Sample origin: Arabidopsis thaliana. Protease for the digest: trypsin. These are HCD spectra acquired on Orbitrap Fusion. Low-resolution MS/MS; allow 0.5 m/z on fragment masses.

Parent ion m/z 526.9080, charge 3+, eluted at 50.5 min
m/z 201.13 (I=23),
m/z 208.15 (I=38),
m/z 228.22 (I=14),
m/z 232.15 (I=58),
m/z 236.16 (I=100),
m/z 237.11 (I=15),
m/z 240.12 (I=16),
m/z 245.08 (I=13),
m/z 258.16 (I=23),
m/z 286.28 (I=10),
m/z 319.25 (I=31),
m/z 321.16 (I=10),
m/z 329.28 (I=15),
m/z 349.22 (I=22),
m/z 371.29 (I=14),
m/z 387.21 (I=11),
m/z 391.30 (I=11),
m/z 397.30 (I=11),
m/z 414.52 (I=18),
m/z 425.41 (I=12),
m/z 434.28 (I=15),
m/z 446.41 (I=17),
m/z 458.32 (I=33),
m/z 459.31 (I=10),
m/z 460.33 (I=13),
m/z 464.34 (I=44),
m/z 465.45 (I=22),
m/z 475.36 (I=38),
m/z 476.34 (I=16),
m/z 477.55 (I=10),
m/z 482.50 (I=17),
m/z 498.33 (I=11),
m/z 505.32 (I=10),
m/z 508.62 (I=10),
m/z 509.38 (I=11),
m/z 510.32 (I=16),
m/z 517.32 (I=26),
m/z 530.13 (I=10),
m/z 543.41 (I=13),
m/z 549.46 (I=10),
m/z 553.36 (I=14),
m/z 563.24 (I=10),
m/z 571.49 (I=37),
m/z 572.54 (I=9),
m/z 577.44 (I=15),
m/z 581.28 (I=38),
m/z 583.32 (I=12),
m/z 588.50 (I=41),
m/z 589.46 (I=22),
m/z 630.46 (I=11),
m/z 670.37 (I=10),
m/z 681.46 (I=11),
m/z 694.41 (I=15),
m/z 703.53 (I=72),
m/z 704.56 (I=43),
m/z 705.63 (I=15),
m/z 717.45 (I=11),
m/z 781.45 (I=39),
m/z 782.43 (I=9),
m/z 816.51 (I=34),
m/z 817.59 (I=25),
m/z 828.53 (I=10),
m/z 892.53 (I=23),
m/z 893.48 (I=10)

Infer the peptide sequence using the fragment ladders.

The precursor has m/z 526.9080 and charge 3+, which gives a neutral mass of 1577.702 Da.

We read the y series from the C-terminus, starting from water plus a proton (19.018):
y2 319.25: +300.23 = tentatively H + Y, or N + W, order unknown
y3 434.28: +115.03 = D
y4 581.28: +147.00 = a mass that would fit F, or M(+15.99)
y5 694.41: +113.13 = L/I
y6 781.45: +87.04 = S
Last y ion to MH+: 797.26 = a gap (residues unknown)

b ions, from the N-terminus, starting at a proton (1.007):
b2 201.13: +200.12 = tentatively A + E, or C + P, or L/I + S, or T + V, order unknown
b3 329.28: +128.15 = K/Q
b4 458.32: +129.04 = E
b5 571.49: +113.17 = L/I
b6 670.37: +98.88 = V

From b 670.37, y 781.45 and the neutral mass: 127.90 = K/Q

Combined: [gap 200.12](K/Q)ELV(K/Q)SL[gap 147.00]D[gap 300.23]. These steps give only the mass of each gap. L = Leu or Ile.

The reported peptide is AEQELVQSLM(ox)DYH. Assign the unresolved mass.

200.12 Da is AE, whose residues add up to 200.080.
147.00 Da is M(ox), whose residues add up to 147.035.
300.23 Da is YH, whose residues add up to 300.122.
The whole peptide comes to 1577.703 Da, against 1577.702 measured.

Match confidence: secure
Ions assigned: {"201.13": "b2", "319.25": "y2", "329.28": "b3", "434.28": "y3", "458.32": "b4", "459.31": "b4 isotope", "543.41": "a5", "553.36": "b5-H2O", "571.49": "b5", "572.54": "b5 isotope", "581.28": "y4", "670.37": "b6", "694.41": "y5", "703.53": "b12-H2O^2", "781.45": "y6", "782.43": "y6 isotope"}